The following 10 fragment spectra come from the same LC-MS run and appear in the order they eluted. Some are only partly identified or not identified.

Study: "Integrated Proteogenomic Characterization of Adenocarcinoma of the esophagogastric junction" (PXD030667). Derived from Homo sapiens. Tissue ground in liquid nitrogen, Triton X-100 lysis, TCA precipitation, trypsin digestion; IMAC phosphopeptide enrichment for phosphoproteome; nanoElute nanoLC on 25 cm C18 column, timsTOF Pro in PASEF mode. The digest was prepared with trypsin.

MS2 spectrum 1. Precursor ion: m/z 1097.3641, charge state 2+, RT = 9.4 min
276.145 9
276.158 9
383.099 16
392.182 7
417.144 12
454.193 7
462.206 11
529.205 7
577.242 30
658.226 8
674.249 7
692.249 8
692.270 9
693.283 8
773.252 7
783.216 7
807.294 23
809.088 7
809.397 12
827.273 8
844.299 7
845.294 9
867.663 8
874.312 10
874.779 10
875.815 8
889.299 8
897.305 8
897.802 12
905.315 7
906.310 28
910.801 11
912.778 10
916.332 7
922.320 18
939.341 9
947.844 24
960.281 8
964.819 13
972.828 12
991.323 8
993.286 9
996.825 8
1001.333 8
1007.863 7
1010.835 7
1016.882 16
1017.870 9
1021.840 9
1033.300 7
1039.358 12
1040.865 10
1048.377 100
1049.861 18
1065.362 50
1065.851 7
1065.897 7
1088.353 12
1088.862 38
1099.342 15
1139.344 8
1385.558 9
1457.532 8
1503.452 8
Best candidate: SNT[Phospho]PM[Oxidation]GDKDDDDDDDADEK (0.75); else S[Phospho]NTPM[Oxidation]GDKDDDDDDDADEK (0.15)
These differ only in where the modification sits.
Observed mass: 2192.714 Da
Peaks accounted for (top candidate): b3 = 383.099; internal PM[Oxidation]GD = 417.144; b5-H3PO4 = 529.205; y5 = 577.242; y6 = 692.270; y7 = 807.294; y16-CH4SO²⁺ = 874.312; y16-H2O²⁺ = 897.305; y16-NH3²⁺ = 897.802; y16²⁺ = 906.310; b17-H3PO4²⁺ = 910.801; y8 = 922.320; y17-H3PO4²⁺ = 947.844; y17-CH4SO²⁺ = 964.819; y17²⁺ = 996.825; precursor-H3PO4²⁺ = 1048.377; precursor-CH4SO²⁺ = 1065.362; precursor-H2O²⁺ = 1088.353

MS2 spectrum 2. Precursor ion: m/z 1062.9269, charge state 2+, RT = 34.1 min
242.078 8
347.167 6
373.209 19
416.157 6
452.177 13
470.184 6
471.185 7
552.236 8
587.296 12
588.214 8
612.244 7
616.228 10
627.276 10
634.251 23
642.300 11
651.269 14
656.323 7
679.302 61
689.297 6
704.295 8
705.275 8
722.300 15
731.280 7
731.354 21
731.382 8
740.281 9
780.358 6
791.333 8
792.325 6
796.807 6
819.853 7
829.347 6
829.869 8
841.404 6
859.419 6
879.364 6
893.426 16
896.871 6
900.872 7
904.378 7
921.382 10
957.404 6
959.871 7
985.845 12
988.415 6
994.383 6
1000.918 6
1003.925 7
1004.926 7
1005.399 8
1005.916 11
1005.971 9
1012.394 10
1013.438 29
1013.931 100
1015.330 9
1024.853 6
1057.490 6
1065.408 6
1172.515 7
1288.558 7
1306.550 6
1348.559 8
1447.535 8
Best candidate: GGSYSQAASSNSAQGSDVS[Phospho]LTA (0.85); else GGSYSQAASSNSAQGSDVSLT[Phospho]A (0.05)
These differ only in where the modification sits.
Formula: C81H130N25O40P
Monoisotopic mass: 2123.8645 Da
Precursor mass error: -11.9 ppm
Observed mass: 2123.839 Da
Peaks accounted for (top candidate): y4-H3PO4 = 373.209; b5 = 452.177; y4 = 471.185; y5-H2O = 552.236; y6-H3PO4 = 587.296; b7-NH3 = 634.251; b7 = 651.269; b8-H2O = 704.295; b8-NH3 = 705.275; b8 = 722.300; y8-H3PO4 = 731.354; b9-H2O = 791.333; b9-NH3 = 792.325; y8 = 829.347; y9-H3PO4 = 859.419; b10-NH3 = 879.364; y9 = 957.404; precursor-H3PO4²⁺ = 1013.931

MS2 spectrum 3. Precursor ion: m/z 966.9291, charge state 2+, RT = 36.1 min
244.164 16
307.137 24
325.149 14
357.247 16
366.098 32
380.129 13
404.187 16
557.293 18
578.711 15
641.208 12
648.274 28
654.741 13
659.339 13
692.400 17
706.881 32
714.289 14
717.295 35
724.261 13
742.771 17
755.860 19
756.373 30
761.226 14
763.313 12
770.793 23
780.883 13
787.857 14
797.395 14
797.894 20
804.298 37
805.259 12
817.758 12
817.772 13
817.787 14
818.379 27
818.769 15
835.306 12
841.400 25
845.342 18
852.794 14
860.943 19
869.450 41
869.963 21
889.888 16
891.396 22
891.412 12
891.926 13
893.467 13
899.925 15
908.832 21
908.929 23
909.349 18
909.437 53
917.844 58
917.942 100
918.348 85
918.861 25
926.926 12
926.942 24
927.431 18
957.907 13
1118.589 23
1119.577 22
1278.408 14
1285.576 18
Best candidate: GPST[Phospho]PKS[Phospho]PGASNFSTLPK (0.90); else GPS[Phospho]TPKS[Phospho]PGASNFSTLPK (0.10)
These differ only in where the modification sits.
Formula: C78H127N21O32P2
Monoisotopic mass: 1931.8431 Da
Precursor mass error: +0.3 ppm
Observed mass: 1931.844 Da
Peaks accounted for (top candidate): y2 = 244.164; b4-H3PO4 = 325.149; y3 = 357.247; b6 = 648.274; y6 = 692.400; y14-H3PO4²⁺ = 706.881; b7-H3PO4 = 717.295; y14²⁺ = 755.860; y15-H3PO4²⁺ = 797.395; y15-H3PO4²⁺+i = 797.894; b16²⁺ = 845.342; y16²⁺ = 889.888; y8 = 893.467; precursor-H3PO4²⁺ = 917.942; precursor-H2O²⁺ = 957.907; y11 = 1118.589; y12 = 1285.576

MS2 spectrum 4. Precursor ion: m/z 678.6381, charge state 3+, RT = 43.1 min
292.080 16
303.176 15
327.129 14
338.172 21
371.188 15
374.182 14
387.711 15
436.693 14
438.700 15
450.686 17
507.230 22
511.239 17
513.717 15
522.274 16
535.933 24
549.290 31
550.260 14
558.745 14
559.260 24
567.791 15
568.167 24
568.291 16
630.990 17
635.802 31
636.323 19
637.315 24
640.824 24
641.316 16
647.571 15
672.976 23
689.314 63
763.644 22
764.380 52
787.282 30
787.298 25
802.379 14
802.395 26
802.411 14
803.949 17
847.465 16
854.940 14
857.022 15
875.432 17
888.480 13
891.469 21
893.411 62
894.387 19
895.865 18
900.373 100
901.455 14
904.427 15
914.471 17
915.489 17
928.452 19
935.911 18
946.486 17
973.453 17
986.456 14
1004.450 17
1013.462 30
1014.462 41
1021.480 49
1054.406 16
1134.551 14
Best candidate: NRYS[Phospho]WLLQEQSETATK (0.90)
Formula: C85H133N24O32P
Monoisotopic mass: 2032.9255 Da
Precursor mass error: -16.2 ppm
Observed mass: 2032.892 Da
Peaks accounted for: y7-NH3²⁺ = 374.182; y8-NH3²⁺ = 438.700; b6²⁺ = 450.686; b7²⁺ = 507.230; y9²⁺ = 511.239; b8-H3PO4²⁺ = 522.274; y5 = 549.290; y10²⁺ = 567.791; y10²⁺+i = 568.291; y6 = 636.323; precursor-NH3³⁺ = 672.976; b5-H3PO4 = 689.314; y7 = 764.380; b5 = 787.298; b6-H3PO4 = 802.395; y8 = 893.411; b6 = 900.373; b7-H3PO4 = 915.489; b15-NH3²⁺ = 935.911; y9-NH3 = 1004.450; b7 = 1013.462; y9 = 1021.480; y10 = 1134.551

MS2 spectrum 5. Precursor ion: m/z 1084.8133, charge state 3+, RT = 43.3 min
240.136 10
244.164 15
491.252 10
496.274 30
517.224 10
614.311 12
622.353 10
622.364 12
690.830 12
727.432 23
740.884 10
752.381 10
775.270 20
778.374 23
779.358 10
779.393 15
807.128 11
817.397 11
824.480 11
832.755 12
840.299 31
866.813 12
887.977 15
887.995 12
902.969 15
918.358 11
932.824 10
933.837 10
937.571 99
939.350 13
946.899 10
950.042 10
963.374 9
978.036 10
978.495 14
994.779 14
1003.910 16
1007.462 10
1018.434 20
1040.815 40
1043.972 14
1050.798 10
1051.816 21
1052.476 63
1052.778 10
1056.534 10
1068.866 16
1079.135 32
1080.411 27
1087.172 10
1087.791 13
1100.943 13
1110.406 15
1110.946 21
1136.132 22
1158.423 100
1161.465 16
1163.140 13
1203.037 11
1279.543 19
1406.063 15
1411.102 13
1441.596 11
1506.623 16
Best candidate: SILKPSTPIPPQEGEEVGES[Phospho]S[Phospho]EEQDNAPK (0.90)
Formula: C131H212N34O58P2
Monoisotopic mass: 3251.4160 Da
Precursor mass error: +0.6 ppm
Observed mass: 3251.418 Da
Peaks accounted for: y2 = 244.164; internal PSTPI = 496.274; b7 = 727.432; y13²⁺ = 775.270; b15-NH3²⁺ = 779.393; b8 = 824.480; y16²⁺ = 932.824; b9 = 937.571; precursor-NH3³⁺ = 1079.135; y20²⁺ = 1158.423; y25²⁺ = 1406.063

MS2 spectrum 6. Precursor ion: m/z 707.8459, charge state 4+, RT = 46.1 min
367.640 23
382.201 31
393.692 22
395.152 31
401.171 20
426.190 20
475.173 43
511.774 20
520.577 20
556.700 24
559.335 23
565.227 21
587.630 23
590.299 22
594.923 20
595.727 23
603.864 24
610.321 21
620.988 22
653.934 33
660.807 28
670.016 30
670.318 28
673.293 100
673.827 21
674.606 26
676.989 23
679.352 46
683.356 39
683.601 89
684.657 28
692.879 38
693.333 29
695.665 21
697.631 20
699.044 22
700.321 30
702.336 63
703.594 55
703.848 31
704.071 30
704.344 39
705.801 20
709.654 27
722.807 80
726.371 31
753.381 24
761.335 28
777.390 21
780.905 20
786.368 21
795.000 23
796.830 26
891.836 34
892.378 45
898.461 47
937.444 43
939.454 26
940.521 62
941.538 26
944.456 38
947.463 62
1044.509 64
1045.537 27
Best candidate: RTGS[Phospho]DHTNPTSPLLVKPSDLLEENK (0.40); else RT[Phospho]GSDHTNPTSPLLVKPSDLLEENK (0.10); else RTGSDHT[Phospho]NPTSPLLVKPSDLLEENK (0.10)
These differ only in where the modification sits.
Observed mass: 2827.354 Da
Peaks accounted for (top candidate): b6²⁺ = 367.640; b8-H3PO4²⁺ = 426.190; b8²⁺ = 475.173; b10-H2O²⁺ = 565.227; b13-H3PO4²⁺ = 673.827; precursor-H3PO4⁴⁺ = 683.356; precursor-H3PO4⁴⁺+i = 683.601; y12²⁺ = 692.879; y19³⁺ = 699.044; precursor-NH3⁴⁺ = 703.594; precursor-NH3⁴⁺+i = 703.848; b13²⁺ = 722.807; y17²⁺ = 940.521; y8 = 947.463; y9 = 1044.509

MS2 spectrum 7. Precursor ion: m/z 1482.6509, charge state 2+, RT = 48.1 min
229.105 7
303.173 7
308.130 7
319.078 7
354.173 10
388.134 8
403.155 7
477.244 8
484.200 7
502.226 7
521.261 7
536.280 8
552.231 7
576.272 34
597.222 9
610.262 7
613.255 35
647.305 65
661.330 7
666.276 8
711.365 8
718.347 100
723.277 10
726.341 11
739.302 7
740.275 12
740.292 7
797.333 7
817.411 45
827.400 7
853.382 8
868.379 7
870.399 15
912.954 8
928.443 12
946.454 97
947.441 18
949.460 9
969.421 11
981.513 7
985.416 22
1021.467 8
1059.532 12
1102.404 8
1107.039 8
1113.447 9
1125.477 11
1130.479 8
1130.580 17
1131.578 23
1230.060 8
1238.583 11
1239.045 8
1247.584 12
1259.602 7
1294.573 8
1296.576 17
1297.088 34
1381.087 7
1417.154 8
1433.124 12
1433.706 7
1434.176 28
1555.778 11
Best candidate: VSGEPQQSGDGSLS[Phospho]PQAEAIEVAAGESAGR (0.85); else VSGEPQQSGDGS[Phospho]LSPQAEAIEVAAGESAGR (0.15)
These differ only in where the modification sits.
Formula: C117H191N36O52P
Monoisotopic mass: 2963.3146 Da
Precursor mass error: -9.2 ppm
Observed mass: 2963.287 Da
Peaks accounted for (top candidate): y3 = 303.173; internal PQQ = 354.173; y5-NH3 = 502.226; y6 = 576.272; internal PQQSGD = 613.255; y7 = 647.305; y8 = 718.347; b7 = 726.341; y9 = 817.411; b9-NH3 = 853.382; b9 = 870.399; y19-H3PO4²⁺ = 912.954; y10-H2O = 928.443; y10 = 946.454; b10 = 985.416; y11 = 1059.532; y12 = 1130.580; y12+i = 1131.578; y25-H2O²⁺ = 1239.045; y26-H3PO4²⁺ = 1247.584; y13 = 1259.602; y26²⁺ = 1296.576; y26²⁺+i = 1297.088; y28-NH3²⁺ = 1381.087; y29²⁺ = 1433.124; y16 = 1555.778

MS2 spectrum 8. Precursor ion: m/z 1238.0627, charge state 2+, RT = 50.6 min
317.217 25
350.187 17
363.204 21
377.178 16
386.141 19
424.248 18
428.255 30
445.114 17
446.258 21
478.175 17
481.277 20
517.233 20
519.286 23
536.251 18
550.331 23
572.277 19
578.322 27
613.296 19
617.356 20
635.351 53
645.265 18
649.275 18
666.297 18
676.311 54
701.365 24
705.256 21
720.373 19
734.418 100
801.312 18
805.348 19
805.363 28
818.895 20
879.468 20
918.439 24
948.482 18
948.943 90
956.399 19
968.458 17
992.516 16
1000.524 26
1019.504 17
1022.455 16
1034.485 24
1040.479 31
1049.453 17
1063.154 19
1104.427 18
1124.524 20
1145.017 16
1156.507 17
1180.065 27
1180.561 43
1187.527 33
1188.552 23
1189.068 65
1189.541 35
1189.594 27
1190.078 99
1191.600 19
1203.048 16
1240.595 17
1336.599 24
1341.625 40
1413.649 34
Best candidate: GIQLS[Phospho]PGVGSSAGPPGDLEDDEGLK (0.90)
Formula: C101H164N27O43P
Monoisotopic mass: 2474.1214 Da
Precursor mass error: -4.3 ppm
Observed mass: 2474.111 Da
Peaks accounted for: y3 = 317.217; y4-H2O = 428.255; y4 = 446.258; b5-H3PO4 = 481.277; b6-H3PO4 = 578.322; b7-H3PO4 = 635.351; b6 = 676.311; b8-H3PO4 = 734.418; y7 = 805.363; y8 = 918.439; y20²⁺ = 948.943; y11 = 1187.527; precursor-H3PO4²⁺ = 1189.068; y13 = 1341.625

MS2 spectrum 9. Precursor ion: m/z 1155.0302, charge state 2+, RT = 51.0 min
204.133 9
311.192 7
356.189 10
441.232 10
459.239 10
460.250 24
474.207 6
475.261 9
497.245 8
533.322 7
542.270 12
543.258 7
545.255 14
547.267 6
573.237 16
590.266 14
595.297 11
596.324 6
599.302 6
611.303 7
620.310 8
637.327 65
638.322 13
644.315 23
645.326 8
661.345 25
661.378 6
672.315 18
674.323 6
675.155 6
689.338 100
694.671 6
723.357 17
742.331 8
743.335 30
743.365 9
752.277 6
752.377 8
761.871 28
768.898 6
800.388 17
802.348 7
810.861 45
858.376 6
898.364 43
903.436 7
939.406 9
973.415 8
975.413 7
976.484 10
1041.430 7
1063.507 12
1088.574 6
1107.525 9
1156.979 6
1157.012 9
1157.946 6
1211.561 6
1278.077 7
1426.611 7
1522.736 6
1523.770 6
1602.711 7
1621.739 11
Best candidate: FWAANVPPSEALQPSSS[Phospho]PSTR (0.70); else FWAANVPPSEALQPSS[Phospho]SPSTR (0.10); else FWAANVPPSEALQPS[Phospho]SSPSTR (0.05)
These differ only in where the modification sits.
Observed mass: 2308.046 Da
Peaks accounted for (top candidate): internal AANV = 356.189; y4 = 460.250; b5-NH3 = 573.237; b5 = 590.266; a6 = 661.345; b6-NH3 = 672.315; b6 = 689.338; y15-H3PO4²⁺ = 761.871; y8-H3PO4 = 800.388; y15-NH3²⁺ = 802.348; y15²⁺ = 810.861; y8 = 898.364; y13 = 1426.611; y15-H3PO4 = 1522.736; y15-H2O = 1602.711

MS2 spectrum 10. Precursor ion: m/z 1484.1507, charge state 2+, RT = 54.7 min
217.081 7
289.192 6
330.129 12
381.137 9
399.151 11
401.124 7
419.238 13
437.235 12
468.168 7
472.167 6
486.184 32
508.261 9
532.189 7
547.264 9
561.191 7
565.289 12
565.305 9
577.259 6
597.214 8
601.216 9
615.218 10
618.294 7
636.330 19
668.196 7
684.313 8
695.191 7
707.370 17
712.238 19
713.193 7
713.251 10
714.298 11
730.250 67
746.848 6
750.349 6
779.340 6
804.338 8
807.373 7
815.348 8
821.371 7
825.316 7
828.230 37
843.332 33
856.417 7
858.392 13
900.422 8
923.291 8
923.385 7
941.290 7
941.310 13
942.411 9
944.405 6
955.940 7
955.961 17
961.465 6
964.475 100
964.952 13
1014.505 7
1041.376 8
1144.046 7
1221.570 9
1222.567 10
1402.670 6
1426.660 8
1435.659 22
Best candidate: [Acetyl]-SEAS[Phospho]SEDLVPPLEAGAAPYREEEEAAK (0.65); else [Acetyl]-SEASS[Phospho]EDLVPPLEAGAAPYREEEEAAK (0.20)
These differ only in where the modification sits.
Observed mass: 2966.287 Da
Peaks accounted for (top candidate): internal SE = 217.081; y3 = 289.192; b3 = 330.129; b4-H3PO4 = 399.151; b5-H3PO4 = 486.184; y5 = 547.264; b6-H3PO4 = 615.218; b6-H2O = 695.191; b6 = 713.193; b7-H3PO4 = 730.250; b7 = 828.230; b8-H3PO4 = 843.332; b8-H2O = 923.291; b8 = 941.310; b9-H3PO4 = 942.411; y18-NH3²⁺ = 955.961; y8 = 961.465; y18²⁺ = 964.475; y10 = 1221.570; y10+i = 1222.567; y13-H2O = 1402.670